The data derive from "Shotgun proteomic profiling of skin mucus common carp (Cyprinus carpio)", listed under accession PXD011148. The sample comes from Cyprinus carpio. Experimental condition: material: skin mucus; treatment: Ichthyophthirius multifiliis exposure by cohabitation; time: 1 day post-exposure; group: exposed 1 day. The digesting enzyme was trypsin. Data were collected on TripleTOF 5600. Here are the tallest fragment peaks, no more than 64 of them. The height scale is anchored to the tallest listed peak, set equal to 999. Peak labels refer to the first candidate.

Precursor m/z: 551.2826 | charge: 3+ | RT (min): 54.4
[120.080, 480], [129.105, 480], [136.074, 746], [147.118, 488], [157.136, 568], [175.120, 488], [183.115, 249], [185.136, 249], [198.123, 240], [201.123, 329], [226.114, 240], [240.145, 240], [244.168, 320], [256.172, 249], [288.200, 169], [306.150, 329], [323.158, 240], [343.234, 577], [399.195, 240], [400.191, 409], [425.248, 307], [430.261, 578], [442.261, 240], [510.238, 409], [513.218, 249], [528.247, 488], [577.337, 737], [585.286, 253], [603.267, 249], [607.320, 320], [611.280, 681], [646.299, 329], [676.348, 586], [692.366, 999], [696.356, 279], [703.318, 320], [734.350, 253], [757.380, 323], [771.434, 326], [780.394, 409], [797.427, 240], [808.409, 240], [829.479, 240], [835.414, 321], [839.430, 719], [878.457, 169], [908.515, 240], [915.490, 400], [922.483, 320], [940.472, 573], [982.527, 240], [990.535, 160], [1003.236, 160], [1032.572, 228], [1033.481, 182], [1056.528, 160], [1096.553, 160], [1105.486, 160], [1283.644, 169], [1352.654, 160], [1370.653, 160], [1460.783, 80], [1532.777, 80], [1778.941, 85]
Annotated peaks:
imm F 120.080
a2 157.136
y3 343.234
y4 430.261
y5 577.337
y10++ 585.286
y6 692.366
y14++ 734.350
y7 839.430
y8-H2O 922.483
y8 940.472
y12 1283.644
y13-H2O 1352.654
y13 1370.653
Best candidate: AIPSGGTQTFDFSPVK [high]
Mods: none
Calculated mass: 1650.8253 Da
Intensity explained: 31%
Observed mass: 1650.826 Da
Order not shown by the fragments: A1-I2, T7-Q8, P14-K16